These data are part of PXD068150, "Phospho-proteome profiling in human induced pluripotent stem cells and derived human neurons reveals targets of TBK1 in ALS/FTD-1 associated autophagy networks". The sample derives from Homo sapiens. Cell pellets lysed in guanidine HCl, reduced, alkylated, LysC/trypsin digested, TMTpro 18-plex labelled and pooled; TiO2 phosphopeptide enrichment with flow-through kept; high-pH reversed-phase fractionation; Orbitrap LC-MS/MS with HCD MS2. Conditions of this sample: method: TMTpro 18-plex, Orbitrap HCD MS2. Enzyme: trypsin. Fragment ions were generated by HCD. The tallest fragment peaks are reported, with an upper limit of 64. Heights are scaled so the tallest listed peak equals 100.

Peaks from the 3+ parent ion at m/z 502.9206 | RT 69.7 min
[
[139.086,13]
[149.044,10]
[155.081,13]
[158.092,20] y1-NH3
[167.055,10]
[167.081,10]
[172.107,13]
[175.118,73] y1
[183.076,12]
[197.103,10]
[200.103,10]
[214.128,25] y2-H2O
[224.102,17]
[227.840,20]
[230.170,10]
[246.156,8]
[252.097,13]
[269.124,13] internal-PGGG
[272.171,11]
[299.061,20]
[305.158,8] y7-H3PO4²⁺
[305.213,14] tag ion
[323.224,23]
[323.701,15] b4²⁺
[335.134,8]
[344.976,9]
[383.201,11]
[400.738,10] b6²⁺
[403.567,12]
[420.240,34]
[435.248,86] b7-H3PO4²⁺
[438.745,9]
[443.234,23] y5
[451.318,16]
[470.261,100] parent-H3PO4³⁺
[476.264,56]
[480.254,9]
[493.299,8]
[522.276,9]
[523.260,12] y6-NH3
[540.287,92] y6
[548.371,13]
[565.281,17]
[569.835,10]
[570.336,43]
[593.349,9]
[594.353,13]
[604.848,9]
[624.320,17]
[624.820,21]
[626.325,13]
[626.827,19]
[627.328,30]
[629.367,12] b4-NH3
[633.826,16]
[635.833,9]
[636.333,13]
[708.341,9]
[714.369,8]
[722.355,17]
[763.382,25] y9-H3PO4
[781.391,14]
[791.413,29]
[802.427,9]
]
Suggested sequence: (+304.21)-GAGRPGS(+79.97)PPGGGR (prob. 0.90)
Calculated monoisotopic mass: 1505.7425 Da
Bonds covered: 5 of 12
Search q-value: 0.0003
Order taken from the database: G1-R4, P5-G6, P9-G12